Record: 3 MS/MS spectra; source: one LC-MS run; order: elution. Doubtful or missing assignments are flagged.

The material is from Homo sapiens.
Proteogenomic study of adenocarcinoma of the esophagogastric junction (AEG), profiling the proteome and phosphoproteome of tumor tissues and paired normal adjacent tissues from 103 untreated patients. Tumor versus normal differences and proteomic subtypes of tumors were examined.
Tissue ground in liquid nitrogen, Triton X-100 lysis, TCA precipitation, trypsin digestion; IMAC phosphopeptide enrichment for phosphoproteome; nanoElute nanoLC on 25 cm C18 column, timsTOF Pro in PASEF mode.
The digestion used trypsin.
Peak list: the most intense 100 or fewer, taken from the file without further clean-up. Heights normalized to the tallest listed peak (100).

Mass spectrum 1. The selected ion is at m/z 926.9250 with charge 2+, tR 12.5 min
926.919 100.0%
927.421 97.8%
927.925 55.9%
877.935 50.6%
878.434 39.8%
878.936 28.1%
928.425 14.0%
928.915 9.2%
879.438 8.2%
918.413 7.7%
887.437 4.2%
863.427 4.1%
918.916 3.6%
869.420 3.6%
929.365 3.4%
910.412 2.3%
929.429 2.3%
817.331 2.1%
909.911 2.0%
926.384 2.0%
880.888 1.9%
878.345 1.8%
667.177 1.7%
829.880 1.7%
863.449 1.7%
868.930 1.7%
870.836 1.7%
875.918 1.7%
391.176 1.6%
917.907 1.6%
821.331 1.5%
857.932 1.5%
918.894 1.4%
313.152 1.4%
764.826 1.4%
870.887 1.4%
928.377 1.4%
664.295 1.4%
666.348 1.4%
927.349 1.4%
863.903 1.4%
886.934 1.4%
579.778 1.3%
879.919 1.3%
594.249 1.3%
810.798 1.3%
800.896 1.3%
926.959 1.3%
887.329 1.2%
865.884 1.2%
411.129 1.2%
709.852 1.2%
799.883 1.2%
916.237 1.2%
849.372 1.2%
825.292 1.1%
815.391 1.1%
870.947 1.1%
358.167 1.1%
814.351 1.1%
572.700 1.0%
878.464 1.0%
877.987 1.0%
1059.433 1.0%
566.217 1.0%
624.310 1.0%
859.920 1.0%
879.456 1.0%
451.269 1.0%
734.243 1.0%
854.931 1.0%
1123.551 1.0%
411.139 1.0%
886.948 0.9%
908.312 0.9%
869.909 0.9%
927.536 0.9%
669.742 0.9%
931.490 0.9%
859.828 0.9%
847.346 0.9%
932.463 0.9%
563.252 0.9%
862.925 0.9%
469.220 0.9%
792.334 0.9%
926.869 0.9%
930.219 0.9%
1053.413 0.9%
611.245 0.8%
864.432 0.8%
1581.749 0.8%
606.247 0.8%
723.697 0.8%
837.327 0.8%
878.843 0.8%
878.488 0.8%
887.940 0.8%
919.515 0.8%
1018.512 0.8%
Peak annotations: 451.27 -> y3 +IYR, 666.35 -> y5 +SQ, 931.49 -> y7 +HQ, 1018.51 -> y8 +S, 411.14 -> b3 +RS[Phospho]S, 611.25 -> b5 +LS, 1059.43 -> b9, 594.25 -> b10(2+) +Q, 799.88 -> y14-98(2+), 817.33 -> b7-18, 877.94 -> precursor-98(2+), 917.91 -> precursor-18(2+), 918.41 -> precursor-17(2+), 926.92 -> precursor(2+), 878.43 -> precursor-98(2+) 13C, 918.92 -> precursor-17(2+) 13C, 927.42 -> precursor(2+) 13C, 927.93 -> precursor(2+) 13C2, 928.43 -> precursor(2+) 13C3
Shortlist: {"RS[Phospho]SLSSHSHQSQIYR": 0.60, "RSS[Phospho]LSSHSHQSQIYR": 0.35}
Same sequence; the site is what is uncertain.

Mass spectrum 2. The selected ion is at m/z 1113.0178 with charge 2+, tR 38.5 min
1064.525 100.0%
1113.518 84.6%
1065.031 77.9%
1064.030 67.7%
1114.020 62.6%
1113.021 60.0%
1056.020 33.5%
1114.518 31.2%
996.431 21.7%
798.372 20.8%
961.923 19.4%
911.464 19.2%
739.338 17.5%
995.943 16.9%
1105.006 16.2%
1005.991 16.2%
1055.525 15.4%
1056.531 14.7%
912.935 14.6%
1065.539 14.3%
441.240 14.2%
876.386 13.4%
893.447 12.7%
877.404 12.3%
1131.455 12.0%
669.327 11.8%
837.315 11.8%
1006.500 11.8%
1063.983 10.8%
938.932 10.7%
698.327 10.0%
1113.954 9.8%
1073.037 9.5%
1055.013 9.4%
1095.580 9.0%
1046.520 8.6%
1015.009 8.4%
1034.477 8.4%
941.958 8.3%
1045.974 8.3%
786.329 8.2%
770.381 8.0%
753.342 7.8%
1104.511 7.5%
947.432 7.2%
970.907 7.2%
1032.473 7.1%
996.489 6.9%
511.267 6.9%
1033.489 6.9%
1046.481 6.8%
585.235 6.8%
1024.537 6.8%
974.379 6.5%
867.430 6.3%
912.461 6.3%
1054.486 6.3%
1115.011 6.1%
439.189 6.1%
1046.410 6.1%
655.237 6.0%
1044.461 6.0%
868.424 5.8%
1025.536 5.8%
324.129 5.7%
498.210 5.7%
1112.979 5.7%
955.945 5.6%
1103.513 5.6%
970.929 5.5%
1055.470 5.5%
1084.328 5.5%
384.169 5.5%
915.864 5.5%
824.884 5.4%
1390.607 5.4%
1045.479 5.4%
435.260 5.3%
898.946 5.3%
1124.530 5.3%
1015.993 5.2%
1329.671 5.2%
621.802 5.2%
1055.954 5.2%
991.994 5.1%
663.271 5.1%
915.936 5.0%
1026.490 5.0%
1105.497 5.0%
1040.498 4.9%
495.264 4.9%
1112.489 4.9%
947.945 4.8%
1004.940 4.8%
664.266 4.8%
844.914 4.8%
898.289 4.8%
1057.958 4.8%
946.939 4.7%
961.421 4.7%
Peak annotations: 441.24 -> y4, 837.32 -> y7 +S[Phospho]ND, 974.38 -> y8 +H, 946.94 -> y17(2+), 798.37 -> b8, 911.46 -> b9 +I, 1024.54 -> b10 +L, 1095.58 -> b11 +A, 961.42 -> b18(2+), 1004.94 -> b19(2+) +S, 1054.49 -> b20(2+) +V, 739.34 -> y7-98, 876.39 -> y8-98, 1032.47 -> y10-98, 1103.51 -> y11-98, 1329.67 -> y13-98, 824.88 -> y15-17(2+), 893.45 -> b9-18, 955.95 -> b19-98(2+), 995.94 -> b19-18(2+), 996.43 -> b19-17(2+), 1045.48 -> b20-18(2+), 1045.97 -> b20-17(2+), 770.38 -> a8, 1064.03 -> precursor-98(2+), 1104.51 -> precursor-17(2+), 1113.02 -> precursor(2+), 912.46 -> b9 13C, 1025.54 -> b10 13C, 1046.48 -> b20-17(2+) 13C, 1064.53 -> precursor-98(2+) 13C, 1065.03 -> precursor-98(2+) 13C2, 1065.54 -> precursor-98(2+) 13C3, 1105.01 -> precursor-17(2+) 13C, 1113.52 -> precursor(2+) 13C, 1114.02 -> precursor(2+) 13C2, 1114.52 -> precursor(2+) 13C3
Shortlist: {"SASSLNHTILAGVHS[Phospho]NDHSVV": 0.90, "SASSLNHTILAGVHSNDHS[Phospho]VV": 0.05}
Same sequence; the site is what is uncertain.

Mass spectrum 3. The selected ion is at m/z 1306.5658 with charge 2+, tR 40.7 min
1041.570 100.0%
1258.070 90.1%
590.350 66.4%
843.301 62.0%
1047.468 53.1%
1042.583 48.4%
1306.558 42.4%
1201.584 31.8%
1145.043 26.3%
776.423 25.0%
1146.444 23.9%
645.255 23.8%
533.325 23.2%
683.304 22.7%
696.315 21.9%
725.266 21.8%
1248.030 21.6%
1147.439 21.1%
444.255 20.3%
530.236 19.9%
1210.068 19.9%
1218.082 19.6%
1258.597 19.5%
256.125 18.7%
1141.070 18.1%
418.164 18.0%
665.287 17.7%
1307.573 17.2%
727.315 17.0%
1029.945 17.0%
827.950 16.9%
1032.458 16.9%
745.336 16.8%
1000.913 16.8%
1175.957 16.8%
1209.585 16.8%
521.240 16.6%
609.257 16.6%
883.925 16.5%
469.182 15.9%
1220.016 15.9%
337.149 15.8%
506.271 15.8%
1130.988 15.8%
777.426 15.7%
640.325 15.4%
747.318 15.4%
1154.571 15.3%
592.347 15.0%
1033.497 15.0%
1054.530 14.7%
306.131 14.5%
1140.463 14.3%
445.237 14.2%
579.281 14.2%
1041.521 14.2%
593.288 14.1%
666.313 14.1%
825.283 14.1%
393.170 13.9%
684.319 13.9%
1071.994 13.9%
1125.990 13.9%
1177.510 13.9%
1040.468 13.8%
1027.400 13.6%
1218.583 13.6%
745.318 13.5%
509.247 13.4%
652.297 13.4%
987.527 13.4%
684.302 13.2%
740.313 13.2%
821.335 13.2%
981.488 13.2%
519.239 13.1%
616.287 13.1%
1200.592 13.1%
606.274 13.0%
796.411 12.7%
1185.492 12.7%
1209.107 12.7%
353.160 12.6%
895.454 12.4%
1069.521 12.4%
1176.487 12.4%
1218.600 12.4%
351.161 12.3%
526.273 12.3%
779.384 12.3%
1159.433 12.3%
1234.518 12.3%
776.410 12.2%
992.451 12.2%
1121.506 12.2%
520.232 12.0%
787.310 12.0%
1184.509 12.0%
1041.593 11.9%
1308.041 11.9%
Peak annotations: 533.33 -> y5, 590.35 -> y6 +G, 776.42 -> y7 +W, 1041.57 -> y10 +PPA, 353.16 -> b3 +HSQ, 843.30 -> b7, 1121.51 -> y20-18(2+), 1185.49 -> y21-18(2+), 519.24 -> b5-98, 616.29 -> b6-98, 745.32 -> b7-98, 825.28 -> b7-18, 1146.44 -> b10-98, 1184.51 -> b22-98(2+), 1306.56 -> precursor(2+), 509.25 -> int(PPAWG), 593.29 -> int(PTEPPA), 725.27 -> int(PS[Phospho]PEPH), 777.43 -> y7 13C, 1147.44 -> b10-98 13C
Shortlist: {"HSQPS[Phospho]PEPHS[Phospho]PTEPPAWGSSIVK": 0.70, "HS[Phospho]QPSPEPHS[Phospho]PTEPPAWGSSIVK": 0.10, "something else": 0.20}
Same sequence; the site is what is uncertain.